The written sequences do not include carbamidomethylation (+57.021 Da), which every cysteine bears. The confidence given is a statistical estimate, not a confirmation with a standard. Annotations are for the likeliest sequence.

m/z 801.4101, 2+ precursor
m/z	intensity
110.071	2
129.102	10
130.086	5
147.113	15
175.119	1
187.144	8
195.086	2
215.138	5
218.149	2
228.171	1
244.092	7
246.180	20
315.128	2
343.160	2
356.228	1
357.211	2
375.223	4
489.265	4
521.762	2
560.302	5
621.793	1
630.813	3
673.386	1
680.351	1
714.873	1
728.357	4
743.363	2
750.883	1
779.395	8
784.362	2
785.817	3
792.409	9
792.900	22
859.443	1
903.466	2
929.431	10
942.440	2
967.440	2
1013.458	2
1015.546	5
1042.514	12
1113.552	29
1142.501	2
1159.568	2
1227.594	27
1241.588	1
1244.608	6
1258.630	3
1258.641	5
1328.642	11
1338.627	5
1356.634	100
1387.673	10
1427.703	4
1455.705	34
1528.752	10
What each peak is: 1356.634 is b(12); 1455.705 is b(13); 1113.552 is b(10); 1227.594 is b(11); 792.900 is precursor-NH3(2+); 246.180 is y(2); 147.113 is y(1); 1042.514 is b(9); 1328.642 is a(12); 1387.673 is y(12); 129.102 is y(1)-H2O; 929.431 is b(8); 792.409 is precursor-H2O(2+); 187.144 is a(2); 244.092 is internal-EN; 130.086 is y(1)-NH3; 1015.546 is y(9); 215.138 is b(2); 1338.627 is b(12)-H2O; 1258.641 is y(11); 560.302 is y(5); 489.265 is y(4); 728.357 is b(13)(2+); 1427.703 is a(13); 375.223 is y(3); 357.211 is y(3)-H2O; 743.363 is b(6); 315.128 is internal-ANE; 343.160 is internal-NEV; 521.762 is b(9)(2+); 859.443 is y(8); 673.386 is y(6); 228.171 is y(2)-H2O; 750.883 is y(13)(2+)
Interpretation: TLENERGELANEVK 0.99
Theoretical neutral mass: 1600.8057 Da | Precursor error: -0.0 ppm | Explained intensity: 87% | Cleavages seen: 11 of 13 | Organism: Mus musculus | Specificity: one end was not made by the enzyme

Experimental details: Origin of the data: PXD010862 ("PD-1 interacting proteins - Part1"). The sample is from Mus musculus. Experimental condition: material: CD4+ effector T cells; extract: Strep-Tactin affinity purification of PD-1 complexes. Enzyme used for proteolysis: trypsin. MS used: Orbitrap Fusion Lumos. Processing: isotope clusters collapsed and converted to charge 1; other peaks left as measured.